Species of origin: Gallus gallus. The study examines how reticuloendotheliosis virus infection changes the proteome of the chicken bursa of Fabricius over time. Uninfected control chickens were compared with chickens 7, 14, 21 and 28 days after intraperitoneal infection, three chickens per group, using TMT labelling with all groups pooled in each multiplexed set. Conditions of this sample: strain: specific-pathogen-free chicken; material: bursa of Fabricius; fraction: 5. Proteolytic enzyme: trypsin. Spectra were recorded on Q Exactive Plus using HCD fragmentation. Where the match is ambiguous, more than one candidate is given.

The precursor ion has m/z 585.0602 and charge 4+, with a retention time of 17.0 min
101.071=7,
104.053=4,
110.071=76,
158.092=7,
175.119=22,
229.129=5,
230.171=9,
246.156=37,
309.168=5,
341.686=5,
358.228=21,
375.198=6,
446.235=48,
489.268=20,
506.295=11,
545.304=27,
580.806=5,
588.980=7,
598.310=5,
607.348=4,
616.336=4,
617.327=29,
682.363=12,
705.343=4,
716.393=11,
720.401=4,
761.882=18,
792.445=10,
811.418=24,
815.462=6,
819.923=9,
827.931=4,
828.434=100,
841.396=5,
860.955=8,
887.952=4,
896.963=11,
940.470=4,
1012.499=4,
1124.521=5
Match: [TMT6plex]-QMQVVLERPETDHVAEAR 99%
Mods: a TMT 6/10/11-plex tag on the N-terminus; Calculated mass: 2336.2110 Da; Mass error: +0.3 ppm; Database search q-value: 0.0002; Order not shown by the fragments: E7-R8, P9-E10, T11-D12
Labelled peaks: 101.071 -> imm(Q) | 104.053 -> imm(M) | 110.071 -> imm(H) | 158.092 -> y(1)-NH3 | 175.119 -> y(1) | 229.129 -> y(2)-NH3 | 230.171 -> whole tag | 246.156 -> y(2) | 341.686 -> y(6)++ | 358.228 -> b(1) | 375.198 -> y(3) | 446.235 -> y(4) | 489.268 -> b(2) | 545.304 -> y(5) | 580.806 -> parent-NH3++++ | 598.310 -> b(13)+++ | 607.348 -> b(8)++ | 617.327 -> b(3) | 682.363 -> y(6) | 705.343 -> y(12)++ | 716.393 -> b(4) | 720.401 -> b(10)++ | 761.882 -> y(13)++ | 811.418 -> y(14)++ | 815.462 -> b(5) | 819.923 -> b(12)-NH3++ | 828.434 -> b(12)++ | 860.955 -> y(15)++ | 887.952 -> b(13)-H2O++ | 896.963 -> b(13)++ | 1124.521 -> y(10)